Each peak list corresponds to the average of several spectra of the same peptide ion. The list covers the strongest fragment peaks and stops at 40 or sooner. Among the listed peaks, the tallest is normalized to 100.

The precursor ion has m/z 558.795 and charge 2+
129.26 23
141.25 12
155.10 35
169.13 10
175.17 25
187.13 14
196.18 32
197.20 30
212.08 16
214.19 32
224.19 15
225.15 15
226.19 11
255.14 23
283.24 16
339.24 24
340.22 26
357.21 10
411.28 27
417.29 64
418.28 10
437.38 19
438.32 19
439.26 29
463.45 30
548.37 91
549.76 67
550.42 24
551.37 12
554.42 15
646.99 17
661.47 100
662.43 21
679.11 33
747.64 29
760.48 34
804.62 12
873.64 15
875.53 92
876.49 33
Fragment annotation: 175.17 is y1 +R; 417.29 is y4 +GAN; 548.37 is y5 +M; 661.47 is y6 +L; 760.48 is y7 +V; 875.53 is y8 +D; 357.21 is b3 +QLD; 224.19 is b2-H2O; 225.15 is b2-NH3; 339.24 is b3-H2O; 340.22 is b3-NH3; 438.32 is b4-H2O; 439.26 is b4-NH3; 214.19 is a2; 549.76 is parent-H2O++; 418.28 is y4 isotope; 662.43 is y6 isotope; 876.49 is y8 isotope
Candidate: QLDVLMGANR (99%)
Molecular formula: C46H81N15O15S | Calculated monoisotopic mass: 1115.5757 Da | Matched intensity: 61% | Bonds covered: 6 of 9

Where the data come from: Sample species: Zea mays. The technique used to fragment the peptides was HCD. The fragment scans are low resolution (about ±0.5 m/z).